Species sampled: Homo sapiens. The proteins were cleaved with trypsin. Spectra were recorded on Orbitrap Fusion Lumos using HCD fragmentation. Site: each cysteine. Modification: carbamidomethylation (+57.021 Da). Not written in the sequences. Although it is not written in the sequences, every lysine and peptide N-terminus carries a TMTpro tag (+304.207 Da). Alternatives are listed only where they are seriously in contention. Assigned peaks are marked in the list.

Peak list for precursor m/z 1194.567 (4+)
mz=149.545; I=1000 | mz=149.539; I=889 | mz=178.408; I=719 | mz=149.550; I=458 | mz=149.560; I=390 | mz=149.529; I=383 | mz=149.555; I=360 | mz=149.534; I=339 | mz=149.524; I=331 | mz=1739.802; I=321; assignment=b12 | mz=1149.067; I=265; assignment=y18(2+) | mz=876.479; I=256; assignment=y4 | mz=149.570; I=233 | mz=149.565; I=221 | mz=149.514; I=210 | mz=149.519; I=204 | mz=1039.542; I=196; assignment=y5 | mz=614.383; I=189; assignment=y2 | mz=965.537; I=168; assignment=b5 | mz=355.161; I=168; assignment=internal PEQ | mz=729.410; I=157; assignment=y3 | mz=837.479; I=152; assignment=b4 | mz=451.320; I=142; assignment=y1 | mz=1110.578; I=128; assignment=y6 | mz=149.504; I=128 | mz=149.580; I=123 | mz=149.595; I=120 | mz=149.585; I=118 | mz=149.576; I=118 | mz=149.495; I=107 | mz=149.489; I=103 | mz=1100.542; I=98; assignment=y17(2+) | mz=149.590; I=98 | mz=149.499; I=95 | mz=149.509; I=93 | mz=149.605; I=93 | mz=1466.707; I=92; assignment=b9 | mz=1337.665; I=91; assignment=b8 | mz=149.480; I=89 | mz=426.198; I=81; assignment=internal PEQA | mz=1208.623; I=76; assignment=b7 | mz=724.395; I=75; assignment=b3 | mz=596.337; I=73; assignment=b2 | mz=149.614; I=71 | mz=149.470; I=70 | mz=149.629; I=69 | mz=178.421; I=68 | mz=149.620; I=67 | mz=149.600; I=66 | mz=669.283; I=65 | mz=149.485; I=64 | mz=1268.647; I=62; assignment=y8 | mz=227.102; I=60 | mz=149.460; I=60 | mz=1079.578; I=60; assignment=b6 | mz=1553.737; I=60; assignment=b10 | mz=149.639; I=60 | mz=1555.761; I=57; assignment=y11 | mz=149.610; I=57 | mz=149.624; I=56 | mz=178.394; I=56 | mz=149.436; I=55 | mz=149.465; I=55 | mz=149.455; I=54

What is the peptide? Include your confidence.
YQQLQNEEESGEPEQAAGDAPPPYSSISAESAAYFDYK
ID confidence: confident
Alternative assignments: none

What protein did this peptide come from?
NEDD4 family-interacting protein 1 (NDFIP1, Q9BT67), residues 19 to 56.